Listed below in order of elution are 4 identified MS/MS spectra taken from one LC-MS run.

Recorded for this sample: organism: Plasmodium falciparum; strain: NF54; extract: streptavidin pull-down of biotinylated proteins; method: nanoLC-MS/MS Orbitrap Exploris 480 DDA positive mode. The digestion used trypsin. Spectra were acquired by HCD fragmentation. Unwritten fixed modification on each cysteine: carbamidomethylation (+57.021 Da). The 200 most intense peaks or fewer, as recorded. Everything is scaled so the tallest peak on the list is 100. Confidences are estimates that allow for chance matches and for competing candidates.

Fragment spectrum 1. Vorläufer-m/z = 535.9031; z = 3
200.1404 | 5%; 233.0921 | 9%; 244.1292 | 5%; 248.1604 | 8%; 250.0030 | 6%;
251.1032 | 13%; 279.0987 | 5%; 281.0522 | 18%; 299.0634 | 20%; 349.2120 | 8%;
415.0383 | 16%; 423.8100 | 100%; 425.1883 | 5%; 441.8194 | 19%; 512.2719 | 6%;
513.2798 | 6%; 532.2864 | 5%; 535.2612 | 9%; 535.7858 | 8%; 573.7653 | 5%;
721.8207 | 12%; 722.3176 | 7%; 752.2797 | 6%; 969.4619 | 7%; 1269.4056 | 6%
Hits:
1. YDDDKDINDYTTK [99%]
Fragment matches:
248.1604,y2
251.1032,a2
279.0987,b2
349.2120,y3
512.2719,y4
721.8207,y12(2+)
722.3176,y12(2+) iso1
752.2797,b6
969.4619,y8

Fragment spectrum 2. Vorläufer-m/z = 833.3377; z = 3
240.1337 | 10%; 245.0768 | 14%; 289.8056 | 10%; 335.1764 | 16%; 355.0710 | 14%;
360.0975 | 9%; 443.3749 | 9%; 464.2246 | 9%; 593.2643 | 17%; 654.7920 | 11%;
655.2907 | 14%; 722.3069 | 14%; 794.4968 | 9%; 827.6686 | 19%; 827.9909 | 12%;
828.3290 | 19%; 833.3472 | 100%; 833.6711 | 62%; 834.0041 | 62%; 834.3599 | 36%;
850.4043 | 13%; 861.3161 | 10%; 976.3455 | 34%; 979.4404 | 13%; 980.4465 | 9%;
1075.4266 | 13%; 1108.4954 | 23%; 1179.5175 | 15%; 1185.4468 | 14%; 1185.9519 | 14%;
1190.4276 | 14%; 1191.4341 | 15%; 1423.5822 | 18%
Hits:
1. KEEDDDEDVDEAEEKEEEGMK [99%]
Fragment matches:
240.1337,b2-H2O
245.0768,int. ED
335.1764,y3
464.2246,y4
593.2643,y5
654.7920,y11(2+)
655.2907,y11(2+) iso1
722.3069,y6
827.6686,p-NH3(3+)
850.4043,y7
861.3161,b7
976.3455,b8
979.4404,y8
980.4465,y8 iso1
1075.4266,b9
1108.4954,y9
1179.5175,y10
1185.4468,y20(2+)
1185.9519,y20(2+) iso1
1190.4276,b10
1191.4341,b10 iso1
1423.5822,y12

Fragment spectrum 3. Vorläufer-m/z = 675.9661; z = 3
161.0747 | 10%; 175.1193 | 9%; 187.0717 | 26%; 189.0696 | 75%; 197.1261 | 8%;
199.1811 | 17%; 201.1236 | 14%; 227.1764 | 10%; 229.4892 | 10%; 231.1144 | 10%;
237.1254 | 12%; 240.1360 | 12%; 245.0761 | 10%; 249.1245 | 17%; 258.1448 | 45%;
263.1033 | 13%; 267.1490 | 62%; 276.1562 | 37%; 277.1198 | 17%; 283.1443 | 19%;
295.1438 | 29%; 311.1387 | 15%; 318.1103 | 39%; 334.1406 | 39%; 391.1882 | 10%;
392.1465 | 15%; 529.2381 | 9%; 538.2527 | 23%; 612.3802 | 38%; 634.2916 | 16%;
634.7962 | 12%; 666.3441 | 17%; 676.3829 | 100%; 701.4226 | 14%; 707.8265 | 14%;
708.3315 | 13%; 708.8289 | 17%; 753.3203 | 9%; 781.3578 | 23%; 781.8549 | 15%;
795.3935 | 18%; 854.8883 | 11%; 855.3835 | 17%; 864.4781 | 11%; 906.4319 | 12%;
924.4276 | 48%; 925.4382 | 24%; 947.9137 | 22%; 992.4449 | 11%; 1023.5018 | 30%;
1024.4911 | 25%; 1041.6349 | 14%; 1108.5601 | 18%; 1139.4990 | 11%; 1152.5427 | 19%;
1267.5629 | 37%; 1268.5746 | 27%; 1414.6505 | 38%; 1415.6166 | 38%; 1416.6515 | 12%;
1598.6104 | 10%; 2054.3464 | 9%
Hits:
1. MGEFFFDEVEEKFDEK [99%]
Fragment matches:
161.0747,a2
187.0717,int. GE
189.0696,b2
245.0761,int. DE
249.1245,int. EF-CO
258.1448,y2-H2O
263.1033,int. FD
267.1490,int. FF-CO
276.1562,y2
277.1198,int. EF
295.1438,int. FF
318.1103,b3
334.1406,int. GEF
391.1882,y3
392.1465,int. FDE
538.2527,y4
634.2916,y10(2+)
634.7962,y10(2+) iso1
666.3441,y5
707.8265,y11(2+)
708.3315,y11(2+) iso1
708.8289,y11(2+) iso2
781.3578,y12(2+)
781.8549,y12(2+) iso1
795.3935,y6
854.8883,y13(2+)
855.3835,y13(2+) iso1
906.4319,y7-H2O
924.4276,y7
925.4382,y7 iso1
947.9137,y15(2+)
1023.5018,y8
1152.5427,y9
1267.5629,y10
1268.5746,y10 iso1
1414.6505,y11

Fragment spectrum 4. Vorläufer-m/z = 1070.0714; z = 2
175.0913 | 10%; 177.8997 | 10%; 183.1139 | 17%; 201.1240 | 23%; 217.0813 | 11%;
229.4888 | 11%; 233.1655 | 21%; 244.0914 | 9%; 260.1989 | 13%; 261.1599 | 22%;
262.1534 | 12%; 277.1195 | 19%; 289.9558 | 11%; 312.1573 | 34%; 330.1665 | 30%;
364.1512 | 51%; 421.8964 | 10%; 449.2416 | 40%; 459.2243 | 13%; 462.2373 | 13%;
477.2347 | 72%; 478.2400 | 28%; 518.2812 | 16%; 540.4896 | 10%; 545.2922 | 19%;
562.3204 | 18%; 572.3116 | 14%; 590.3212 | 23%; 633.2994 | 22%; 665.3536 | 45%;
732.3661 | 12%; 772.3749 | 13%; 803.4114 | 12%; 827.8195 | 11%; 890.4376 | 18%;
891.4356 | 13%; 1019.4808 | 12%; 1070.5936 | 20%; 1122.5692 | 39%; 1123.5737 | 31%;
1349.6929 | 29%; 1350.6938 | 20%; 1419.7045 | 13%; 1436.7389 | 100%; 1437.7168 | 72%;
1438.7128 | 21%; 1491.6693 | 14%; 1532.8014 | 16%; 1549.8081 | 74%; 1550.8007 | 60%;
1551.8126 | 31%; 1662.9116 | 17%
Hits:
1. ISEFIISNINETIFEEIK [99%]
Fragment matches:
183.1139,b2-H2O
201.1240,b2
217.0813,int. SE
233.1655,int. FI-CO
244.0914,int. NE
260.1989,y2
261.1599,int. FI
277.1195,int. EF
312.1573,b3-H2O
330.1665,b3
364.1512,int. SEF
449.2416,a4
459.2243,b4-H2O
477.2347,b4
478.2400,b4 iso1
518.2812,y4
572.3116,b5-H2O
590.3212,b5
665.3536,y5
1122.5692,y9
1123.5737,y9 iso1
1349.6929,y11
1350.6938,y11 iso1
1419.7045,y12-NH3
1436.7389,y12
1532.8014,y13-NH3
1549.8081,y13
1550.8007,y13 iso1
1551.8126,y13 iso2
1662.9116,y14